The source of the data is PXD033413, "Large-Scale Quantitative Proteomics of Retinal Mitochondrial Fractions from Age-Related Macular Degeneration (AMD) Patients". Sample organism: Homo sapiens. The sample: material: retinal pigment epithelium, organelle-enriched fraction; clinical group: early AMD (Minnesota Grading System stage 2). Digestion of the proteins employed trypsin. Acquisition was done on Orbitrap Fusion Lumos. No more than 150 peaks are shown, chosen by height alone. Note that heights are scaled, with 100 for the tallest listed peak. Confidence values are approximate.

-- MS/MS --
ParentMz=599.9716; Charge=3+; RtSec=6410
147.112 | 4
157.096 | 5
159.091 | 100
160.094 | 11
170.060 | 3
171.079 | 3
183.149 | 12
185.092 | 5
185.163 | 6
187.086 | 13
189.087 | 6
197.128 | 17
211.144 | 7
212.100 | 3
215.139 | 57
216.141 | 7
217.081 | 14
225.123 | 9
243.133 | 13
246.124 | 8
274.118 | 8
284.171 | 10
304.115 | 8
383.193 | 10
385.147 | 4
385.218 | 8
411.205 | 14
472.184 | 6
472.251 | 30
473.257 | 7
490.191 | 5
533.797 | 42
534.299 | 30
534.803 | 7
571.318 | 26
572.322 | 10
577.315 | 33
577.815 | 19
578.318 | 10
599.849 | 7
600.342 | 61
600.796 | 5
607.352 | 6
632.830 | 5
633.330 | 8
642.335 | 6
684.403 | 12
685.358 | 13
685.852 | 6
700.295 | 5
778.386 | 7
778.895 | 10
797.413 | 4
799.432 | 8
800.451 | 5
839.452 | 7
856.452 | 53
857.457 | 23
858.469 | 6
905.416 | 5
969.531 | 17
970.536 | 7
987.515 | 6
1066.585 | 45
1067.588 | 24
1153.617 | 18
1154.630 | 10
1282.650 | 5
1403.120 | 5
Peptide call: ELWSESPLGDLVSTHK
Assignment confidence: near certain
Modified residues: none
Molecular formula: C80H124N20O27
Calculated mass: 1796.8945 Da
Mass error: -0.8 ppm
Explained intensity: 80%
Backbone bonds with an ion: 14 of 15
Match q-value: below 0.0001
Protein match: Interphotoreceptor matrix proteoglycan 2 (IMPG2, Q9BZV3)
Position in protein: 448-463
Neutral mass: 1796.893 Da
Stretches of unproven order: E1-L2
Interpreted peaks: 147.112 [y1]; 157.096 [internal-SP-CO]; 159.091 [immonium W]; 160.094 [immonium W M+1]; 183.149 [internal-PL-CO]; 185.092 [internal-SP]; 189.087 [internal-ST]; 211.144 [internal-PL]; 215.139 [a2]; 216.141 [a2 M+1]; 217.081 [internal-SE]; 225.123 [b2-H2O]; 243.133 [b2]; 246.124 [internal-WS-CO]; 274.118 [internal-WS]; 284.171 [y2]; 304.115 [internal-SES]; 383.193 [internal-PLGD]; 385.218 [y3]; 411.205 [b3-H2O]; 472.251 [y4]; 473.257 [y4 M+1]; 490.191 [internal-WSES]; 533.797 [y10^2]; 534.299 [y10^2 M+1]; 534.803 [y10^2 M+2]; 571.318 [y5]; 572.322 [y5 M+1]; 577.315 [y11^2]; 577.815 [y11^2 M+1]; 578.318 [y11^2 M+2]; 632.830 [y12-H2O^2]; 633.330 [y12-H2O^2 M+1]; 684.403 [y6]; 685.358 [y13^2]; 778.386 [y14^2]; 778.895 [y14^2 M+1]; 799.432 [y7]; 856.452 [y8]; 857.457 [y8 M+1]; 969.531 [y9]; 970.536 [y9 M+1]; 1066.585 [y10]; 1067.588 [y10 M+1]; 1153.617 [y11]; 1282.650 [y12]